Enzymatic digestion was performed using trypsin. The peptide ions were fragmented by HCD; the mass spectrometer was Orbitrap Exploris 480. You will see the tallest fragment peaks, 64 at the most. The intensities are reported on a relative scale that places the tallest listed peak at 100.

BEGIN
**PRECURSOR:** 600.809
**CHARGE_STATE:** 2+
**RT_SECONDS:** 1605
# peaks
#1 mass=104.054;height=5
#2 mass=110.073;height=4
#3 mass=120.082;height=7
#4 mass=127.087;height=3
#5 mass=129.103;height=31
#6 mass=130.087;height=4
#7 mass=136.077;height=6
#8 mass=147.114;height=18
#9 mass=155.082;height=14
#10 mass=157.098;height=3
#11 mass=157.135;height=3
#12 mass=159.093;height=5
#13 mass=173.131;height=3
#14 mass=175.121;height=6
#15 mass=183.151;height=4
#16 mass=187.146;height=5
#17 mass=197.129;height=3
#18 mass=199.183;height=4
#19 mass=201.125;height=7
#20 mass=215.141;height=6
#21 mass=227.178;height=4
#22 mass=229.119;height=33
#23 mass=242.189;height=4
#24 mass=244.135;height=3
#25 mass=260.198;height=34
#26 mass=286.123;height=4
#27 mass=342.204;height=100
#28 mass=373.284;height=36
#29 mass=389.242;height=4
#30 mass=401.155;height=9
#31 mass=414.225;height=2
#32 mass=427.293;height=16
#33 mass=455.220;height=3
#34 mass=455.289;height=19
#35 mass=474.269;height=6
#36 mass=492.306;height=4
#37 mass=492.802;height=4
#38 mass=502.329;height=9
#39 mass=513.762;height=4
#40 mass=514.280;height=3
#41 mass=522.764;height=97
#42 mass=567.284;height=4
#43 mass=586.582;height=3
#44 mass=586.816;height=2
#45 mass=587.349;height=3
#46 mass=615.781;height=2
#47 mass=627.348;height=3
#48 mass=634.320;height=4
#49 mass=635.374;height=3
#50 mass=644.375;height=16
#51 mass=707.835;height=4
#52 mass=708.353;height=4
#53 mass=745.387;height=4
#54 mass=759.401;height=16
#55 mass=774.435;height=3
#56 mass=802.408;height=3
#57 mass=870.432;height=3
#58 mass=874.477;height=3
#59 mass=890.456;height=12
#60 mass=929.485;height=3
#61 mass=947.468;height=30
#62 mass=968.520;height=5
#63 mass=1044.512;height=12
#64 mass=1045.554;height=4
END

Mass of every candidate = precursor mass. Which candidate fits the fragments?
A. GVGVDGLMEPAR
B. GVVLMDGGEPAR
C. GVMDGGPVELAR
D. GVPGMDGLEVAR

Final answer: D, GVPGMDGLEVAR. Series b and y, matched ions: 4 for A, 4 for B, 5 for C and 10 for D.

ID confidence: very strong
Peak assignments: 175.121 (y1) | 474.269 (y4) | 587.349 (y5) | 644.375 (y6) | 759.401 (y7) | 890.456 (y8) | 947.468 (y9) | 1044.512 (y10) | 522.764 (y10^2) | 157.098 (b2) | 627.348 (y6-NH3) | 513.762 (y10-H2O^2) | 129.103 (a2) | 286.123 (internal-PGM) | 342.204 (internal-LEV) | 104.054 (immonium M)